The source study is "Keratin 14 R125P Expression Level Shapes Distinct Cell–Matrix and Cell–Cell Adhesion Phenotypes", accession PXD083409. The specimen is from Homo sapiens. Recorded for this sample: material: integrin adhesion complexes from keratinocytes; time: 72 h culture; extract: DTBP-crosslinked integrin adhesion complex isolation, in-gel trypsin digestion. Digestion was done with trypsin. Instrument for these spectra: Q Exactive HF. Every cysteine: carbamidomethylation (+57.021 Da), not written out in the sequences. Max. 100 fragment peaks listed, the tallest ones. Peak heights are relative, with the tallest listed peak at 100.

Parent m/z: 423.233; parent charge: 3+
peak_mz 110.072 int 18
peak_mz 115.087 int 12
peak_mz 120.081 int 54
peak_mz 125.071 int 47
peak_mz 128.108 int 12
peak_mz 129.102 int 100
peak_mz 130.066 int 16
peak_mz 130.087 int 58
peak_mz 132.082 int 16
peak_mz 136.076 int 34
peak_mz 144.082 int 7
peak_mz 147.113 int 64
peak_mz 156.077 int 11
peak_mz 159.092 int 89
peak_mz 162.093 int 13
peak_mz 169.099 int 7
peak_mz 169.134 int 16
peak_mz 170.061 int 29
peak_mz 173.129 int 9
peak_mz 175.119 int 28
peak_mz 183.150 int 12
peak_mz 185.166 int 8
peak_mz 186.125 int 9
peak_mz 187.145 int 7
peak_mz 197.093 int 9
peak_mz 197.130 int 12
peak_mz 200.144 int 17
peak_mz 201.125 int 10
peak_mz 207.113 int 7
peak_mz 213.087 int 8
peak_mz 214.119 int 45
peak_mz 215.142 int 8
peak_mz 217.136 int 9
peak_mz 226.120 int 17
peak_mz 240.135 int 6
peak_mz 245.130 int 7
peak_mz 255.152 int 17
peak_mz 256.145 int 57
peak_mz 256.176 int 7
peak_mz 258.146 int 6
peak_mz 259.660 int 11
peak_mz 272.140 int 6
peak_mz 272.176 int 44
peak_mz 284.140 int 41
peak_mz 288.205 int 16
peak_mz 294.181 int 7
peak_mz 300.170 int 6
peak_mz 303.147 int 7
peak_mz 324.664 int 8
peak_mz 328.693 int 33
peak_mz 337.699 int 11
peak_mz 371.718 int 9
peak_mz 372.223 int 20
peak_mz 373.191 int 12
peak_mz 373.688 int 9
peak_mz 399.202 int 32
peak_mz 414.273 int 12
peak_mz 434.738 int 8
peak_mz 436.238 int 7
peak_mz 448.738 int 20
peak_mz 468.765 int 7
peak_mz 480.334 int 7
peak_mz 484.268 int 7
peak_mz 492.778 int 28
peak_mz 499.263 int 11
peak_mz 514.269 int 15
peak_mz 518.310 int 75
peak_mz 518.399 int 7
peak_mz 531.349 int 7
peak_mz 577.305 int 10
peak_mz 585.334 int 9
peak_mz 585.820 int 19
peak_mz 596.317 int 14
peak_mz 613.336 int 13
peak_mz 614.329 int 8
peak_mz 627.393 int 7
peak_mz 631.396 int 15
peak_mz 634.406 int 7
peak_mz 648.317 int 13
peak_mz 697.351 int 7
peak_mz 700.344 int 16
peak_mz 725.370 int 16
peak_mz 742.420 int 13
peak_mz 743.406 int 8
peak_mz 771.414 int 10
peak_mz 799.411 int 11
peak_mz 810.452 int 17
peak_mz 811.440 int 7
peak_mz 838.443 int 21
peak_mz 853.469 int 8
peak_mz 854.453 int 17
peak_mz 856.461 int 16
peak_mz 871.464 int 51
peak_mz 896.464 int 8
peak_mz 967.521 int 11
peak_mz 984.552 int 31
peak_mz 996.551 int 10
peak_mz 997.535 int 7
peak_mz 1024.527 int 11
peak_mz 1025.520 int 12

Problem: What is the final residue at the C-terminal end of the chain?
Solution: Lysine, K.

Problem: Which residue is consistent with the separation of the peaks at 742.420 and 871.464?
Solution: The two peaks differ by 129.044; this matches glutamate (E), residue mass 129.043.

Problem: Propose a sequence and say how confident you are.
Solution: PWLEDRVPQK (prob. 99%)

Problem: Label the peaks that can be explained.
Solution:
ion	m/z
y1	147.113
y3	372.223
y5	627.393
y6	742.420
y6^2	371.718
y7	871.464
y7^2	436.238
y8	984.552
y8^2	492.778
y9^2	585.820
b2	284.140
b6^2	399.202
b7	896.464
b7^2	448.738
y1-18	129.102
y1-17	130.087
y2-17	258.146
y8-17	967.521
y8-17^2	484.268
y9-17^2	577.305
a2	256.145
imm W	159.092